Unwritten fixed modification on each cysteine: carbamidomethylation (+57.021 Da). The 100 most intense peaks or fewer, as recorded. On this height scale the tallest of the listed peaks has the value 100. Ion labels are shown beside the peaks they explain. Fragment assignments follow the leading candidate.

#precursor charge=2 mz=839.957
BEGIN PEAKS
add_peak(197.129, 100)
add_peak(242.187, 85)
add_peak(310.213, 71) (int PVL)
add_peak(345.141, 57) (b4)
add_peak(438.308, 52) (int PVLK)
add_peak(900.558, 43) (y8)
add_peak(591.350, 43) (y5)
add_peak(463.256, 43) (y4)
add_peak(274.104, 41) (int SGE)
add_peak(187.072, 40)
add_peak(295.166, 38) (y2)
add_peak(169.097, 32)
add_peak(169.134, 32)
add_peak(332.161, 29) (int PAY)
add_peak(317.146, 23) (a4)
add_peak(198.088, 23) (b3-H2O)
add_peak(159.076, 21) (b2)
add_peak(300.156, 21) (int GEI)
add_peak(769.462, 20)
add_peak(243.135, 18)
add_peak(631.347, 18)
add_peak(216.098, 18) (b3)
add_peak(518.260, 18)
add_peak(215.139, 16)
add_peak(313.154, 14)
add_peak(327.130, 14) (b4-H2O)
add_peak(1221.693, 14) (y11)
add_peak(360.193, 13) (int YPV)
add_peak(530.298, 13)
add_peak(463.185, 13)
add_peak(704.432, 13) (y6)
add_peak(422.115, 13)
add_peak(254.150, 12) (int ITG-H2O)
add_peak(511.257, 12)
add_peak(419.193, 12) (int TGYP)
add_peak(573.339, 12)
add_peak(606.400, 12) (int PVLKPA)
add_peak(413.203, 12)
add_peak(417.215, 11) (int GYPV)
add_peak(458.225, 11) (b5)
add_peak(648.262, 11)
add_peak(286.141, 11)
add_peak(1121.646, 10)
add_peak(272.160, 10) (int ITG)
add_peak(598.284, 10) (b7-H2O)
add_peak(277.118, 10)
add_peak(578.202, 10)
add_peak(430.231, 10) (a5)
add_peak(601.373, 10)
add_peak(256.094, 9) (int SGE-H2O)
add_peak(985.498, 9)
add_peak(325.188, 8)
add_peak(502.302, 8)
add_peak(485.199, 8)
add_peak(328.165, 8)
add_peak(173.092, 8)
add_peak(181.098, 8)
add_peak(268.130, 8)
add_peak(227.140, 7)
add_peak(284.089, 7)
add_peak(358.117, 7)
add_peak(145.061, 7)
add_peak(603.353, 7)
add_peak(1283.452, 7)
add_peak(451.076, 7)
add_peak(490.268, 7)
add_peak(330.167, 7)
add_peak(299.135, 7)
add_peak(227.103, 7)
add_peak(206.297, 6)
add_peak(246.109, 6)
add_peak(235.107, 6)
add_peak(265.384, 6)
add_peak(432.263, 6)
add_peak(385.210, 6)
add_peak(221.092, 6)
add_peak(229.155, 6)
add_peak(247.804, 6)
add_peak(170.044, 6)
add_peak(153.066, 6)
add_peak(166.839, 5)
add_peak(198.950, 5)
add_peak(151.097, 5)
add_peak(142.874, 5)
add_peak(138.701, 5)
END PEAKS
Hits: {"ASGEITGYPVLKPAYL": 0.99}
Modifications: none
Formula: C79H123N17O23
Calculated mass: 1677.8978 Da
Share of listed intensity explained: 47%

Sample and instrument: Sample origin: Caenorhabditis elegans. Conditions of this sample: strain: syp-4::ha(ie29); gfp::cosa-1(meIs8); genotype: HA-tagged SYP-4, GFP-tagged COSA-1; material: meiotic nuclei from germline; time: young adult (48 hours after L1); medium: peptone-enriched nematode growth medium with E. coli OP50; treatment: bait: anti-HA antibody (SYP-4::HA); extract: anti-HA immunoprecipitation, in-gel digestion. Digestion of the proteins employed chymotrypsin.